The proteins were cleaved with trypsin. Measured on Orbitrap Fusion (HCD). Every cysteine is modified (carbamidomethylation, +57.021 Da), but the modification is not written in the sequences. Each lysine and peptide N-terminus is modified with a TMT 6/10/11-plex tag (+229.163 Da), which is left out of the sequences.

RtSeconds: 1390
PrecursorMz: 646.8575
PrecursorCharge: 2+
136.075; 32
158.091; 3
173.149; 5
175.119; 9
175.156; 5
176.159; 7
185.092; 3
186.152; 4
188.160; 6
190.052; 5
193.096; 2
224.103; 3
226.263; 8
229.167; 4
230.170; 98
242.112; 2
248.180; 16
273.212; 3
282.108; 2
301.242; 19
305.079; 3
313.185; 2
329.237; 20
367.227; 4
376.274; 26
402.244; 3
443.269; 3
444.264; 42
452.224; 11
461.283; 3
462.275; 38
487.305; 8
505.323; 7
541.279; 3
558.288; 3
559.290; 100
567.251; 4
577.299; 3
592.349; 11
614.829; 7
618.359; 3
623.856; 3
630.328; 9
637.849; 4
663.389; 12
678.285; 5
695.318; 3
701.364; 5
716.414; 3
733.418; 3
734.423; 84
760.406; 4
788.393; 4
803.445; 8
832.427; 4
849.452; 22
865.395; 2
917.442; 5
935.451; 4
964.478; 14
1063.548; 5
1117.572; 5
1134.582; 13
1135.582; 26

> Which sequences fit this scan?
VDN(deam)AASEK, 99%

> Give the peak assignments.
| m/z | ion |
|---|---|
| 376.27 | y1 |
| 505.32 | y2 |
| 592.35 | y3 |
| 663.39 | y4 |
| 734.42 | y5 |
| 849.45 | y6 |
| 964.48 | y7 |
| 329.24 | b1 |
| 444.26 | b2 |
| 559.29 | b3 |
| 630.33 | b4 |
| 701.36 | b5 |
| 788.39 | b6 |
| 917.44 | b7 |
| 487.31 | y2-H2O |
| 716.41 | y5-H2O |
| 832.43 | y6-NH3 |
| 541.28 | b3-H2O |
| 301.24 | a1 |
| 760.41 | a6 |
| 637.85 | p-H2O++ |
| 230.17 | intact tag |

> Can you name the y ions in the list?
y1, y2, y3, y4, y5, y6 and y7.

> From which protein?
Cleavage stimulation factor subunit 2 (CSTF2, P33240), residues 89 to 96 (not unique: other genes encoding it, 1).